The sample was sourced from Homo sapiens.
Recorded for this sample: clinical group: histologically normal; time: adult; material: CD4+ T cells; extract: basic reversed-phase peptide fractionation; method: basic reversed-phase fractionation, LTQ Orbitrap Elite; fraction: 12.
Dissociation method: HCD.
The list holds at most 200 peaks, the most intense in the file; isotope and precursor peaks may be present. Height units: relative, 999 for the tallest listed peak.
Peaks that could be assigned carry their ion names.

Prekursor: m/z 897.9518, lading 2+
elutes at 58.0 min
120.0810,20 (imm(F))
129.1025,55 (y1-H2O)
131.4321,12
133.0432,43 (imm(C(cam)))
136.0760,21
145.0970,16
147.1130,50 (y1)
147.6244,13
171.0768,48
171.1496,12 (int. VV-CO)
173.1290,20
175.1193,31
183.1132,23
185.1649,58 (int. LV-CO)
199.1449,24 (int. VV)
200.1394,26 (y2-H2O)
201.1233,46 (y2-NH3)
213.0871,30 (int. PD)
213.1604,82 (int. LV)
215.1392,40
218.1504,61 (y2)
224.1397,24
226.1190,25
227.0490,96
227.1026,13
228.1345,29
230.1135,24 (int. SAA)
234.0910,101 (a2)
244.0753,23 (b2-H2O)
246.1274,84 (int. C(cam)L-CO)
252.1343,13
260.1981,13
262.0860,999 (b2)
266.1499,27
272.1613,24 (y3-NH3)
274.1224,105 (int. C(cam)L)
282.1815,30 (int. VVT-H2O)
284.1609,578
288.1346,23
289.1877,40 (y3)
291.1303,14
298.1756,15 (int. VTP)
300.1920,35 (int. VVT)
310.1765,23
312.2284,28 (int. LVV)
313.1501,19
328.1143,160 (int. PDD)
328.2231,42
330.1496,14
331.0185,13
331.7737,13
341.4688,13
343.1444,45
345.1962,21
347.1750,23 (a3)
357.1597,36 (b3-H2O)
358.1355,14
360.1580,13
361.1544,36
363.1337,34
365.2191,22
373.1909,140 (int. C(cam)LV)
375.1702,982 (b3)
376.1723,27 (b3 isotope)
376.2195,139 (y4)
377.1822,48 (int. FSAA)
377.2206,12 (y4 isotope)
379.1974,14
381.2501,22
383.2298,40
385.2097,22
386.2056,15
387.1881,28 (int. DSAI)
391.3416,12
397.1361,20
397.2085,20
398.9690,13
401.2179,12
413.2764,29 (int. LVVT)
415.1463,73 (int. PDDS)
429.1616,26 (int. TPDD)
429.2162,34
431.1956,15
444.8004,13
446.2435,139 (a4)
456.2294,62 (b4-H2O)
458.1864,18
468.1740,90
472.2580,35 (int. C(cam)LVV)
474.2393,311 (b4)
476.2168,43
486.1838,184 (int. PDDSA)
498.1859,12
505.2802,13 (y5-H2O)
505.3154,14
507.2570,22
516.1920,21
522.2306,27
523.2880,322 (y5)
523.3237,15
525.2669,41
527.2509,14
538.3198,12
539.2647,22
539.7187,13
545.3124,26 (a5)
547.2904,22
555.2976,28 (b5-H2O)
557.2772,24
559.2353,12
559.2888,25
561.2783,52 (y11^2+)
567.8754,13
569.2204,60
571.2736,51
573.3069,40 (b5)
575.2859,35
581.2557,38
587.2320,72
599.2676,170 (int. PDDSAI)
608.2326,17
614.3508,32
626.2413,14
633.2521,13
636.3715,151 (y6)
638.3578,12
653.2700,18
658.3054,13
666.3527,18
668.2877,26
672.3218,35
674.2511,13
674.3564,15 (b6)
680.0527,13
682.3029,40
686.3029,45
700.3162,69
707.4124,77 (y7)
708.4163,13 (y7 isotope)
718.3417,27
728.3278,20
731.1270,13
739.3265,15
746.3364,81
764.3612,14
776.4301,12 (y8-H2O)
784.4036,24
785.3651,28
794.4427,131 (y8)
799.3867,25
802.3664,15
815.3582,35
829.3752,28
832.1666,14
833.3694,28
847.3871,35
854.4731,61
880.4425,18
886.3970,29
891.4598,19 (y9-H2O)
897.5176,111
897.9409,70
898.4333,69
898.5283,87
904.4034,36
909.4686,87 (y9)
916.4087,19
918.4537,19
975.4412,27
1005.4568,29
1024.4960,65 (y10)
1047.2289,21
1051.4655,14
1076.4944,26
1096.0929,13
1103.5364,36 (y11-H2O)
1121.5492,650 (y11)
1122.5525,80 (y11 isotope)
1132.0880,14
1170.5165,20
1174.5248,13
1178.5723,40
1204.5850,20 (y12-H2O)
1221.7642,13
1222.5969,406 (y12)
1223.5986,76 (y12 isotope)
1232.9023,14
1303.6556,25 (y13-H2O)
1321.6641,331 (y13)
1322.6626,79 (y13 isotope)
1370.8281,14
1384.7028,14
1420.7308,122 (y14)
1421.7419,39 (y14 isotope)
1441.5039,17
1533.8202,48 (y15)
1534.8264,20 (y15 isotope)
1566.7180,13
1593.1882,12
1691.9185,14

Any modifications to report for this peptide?
The answer is yes: carbamidomethylation on C2.

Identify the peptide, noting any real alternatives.
  TC(cam)LVVTPDDSAIFSAAK [confident, 99%]